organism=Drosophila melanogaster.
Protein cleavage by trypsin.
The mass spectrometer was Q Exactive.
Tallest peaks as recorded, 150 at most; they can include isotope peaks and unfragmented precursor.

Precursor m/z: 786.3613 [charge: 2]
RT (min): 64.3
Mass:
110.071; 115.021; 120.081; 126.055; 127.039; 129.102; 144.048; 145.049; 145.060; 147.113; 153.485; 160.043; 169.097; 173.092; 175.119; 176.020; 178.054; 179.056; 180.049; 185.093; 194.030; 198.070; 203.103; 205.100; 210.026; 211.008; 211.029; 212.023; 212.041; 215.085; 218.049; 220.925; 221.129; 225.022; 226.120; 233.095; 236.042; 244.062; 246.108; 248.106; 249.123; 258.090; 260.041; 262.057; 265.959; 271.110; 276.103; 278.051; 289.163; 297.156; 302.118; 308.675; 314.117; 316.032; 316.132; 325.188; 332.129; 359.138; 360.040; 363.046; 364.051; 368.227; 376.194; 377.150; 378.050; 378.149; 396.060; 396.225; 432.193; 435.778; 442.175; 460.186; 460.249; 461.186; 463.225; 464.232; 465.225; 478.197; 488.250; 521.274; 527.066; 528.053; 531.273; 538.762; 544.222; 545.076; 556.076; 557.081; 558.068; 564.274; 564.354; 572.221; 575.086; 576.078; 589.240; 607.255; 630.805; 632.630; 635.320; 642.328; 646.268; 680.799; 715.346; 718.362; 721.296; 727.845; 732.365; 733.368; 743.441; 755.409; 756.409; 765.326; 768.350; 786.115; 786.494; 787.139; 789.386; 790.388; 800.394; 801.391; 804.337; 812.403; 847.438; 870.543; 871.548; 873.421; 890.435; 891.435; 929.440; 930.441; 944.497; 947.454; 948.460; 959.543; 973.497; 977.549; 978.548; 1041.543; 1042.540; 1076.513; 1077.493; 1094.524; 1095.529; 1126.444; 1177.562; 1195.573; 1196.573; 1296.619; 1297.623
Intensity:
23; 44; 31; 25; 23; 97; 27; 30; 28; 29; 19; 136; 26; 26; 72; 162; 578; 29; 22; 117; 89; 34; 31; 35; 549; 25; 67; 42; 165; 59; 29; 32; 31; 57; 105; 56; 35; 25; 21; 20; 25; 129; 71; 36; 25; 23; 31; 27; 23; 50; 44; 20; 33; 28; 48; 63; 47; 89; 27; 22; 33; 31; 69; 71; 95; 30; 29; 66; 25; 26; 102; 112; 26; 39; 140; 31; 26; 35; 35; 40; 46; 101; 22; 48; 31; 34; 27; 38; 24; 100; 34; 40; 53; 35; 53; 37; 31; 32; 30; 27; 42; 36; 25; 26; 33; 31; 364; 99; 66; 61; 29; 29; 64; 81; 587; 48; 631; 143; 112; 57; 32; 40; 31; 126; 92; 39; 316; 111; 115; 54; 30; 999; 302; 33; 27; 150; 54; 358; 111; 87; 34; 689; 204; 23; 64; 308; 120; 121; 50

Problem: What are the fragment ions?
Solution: 120.081 = imm(F); 145.060 = b2; 169.097 = internal PA; 173.092 = internal AT; 175.119 = y1; 185.093 = internal TT-H2O; 203.103 = internal TT; 205.100 = internal MT-CO; 215.085 = internal MT-H2O; 221.129 = internal TF-CO; 226.120 = internal GPA; 233.095 = internal MT; 248.106 = a3; 249.123 = internal TF; 258.090 = b3-H2O; 276.103 = b3; 289.163 = y2; 359.138 = b4-H2O; 376.194 = y3; 377.150 = b4; 460.186 = b5-H2O; 461.186 = b5-H2O M+1; 463.225 = y4; 464.232 = y4 M+1; 465.225 = y10-H2O 2+; 478.197 = b5; 538.762 = y11-H2O 2+; 564.274 = y5; 607.255 = b6-H2O; 732.365 = y7; 733.368 = y7 M+1; 765.326 = b8-H2O; 789.386 = y8; 790.388 = y8 M+1; 890.435 = y9; 891.435 = y9 M+1; 929.440 = y10-H2O; 930.441 = y10-H2O M+1; 947.454 = y10; 948.460 = y10 M+1; 1076.513 = y11-H2O; 1077.493 = y11-NH3; 1094.524 = y11; 1095.529 = y11 M+1; 1177.562 = y12-H2O; 1195.573 = y12; 1196.573 = y12 M+1; 1296.619 = y13; 1297.623 = y13 M+1

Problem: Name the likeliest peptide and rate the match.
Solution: GSMTTFGTGPATSSNR, very high, 99%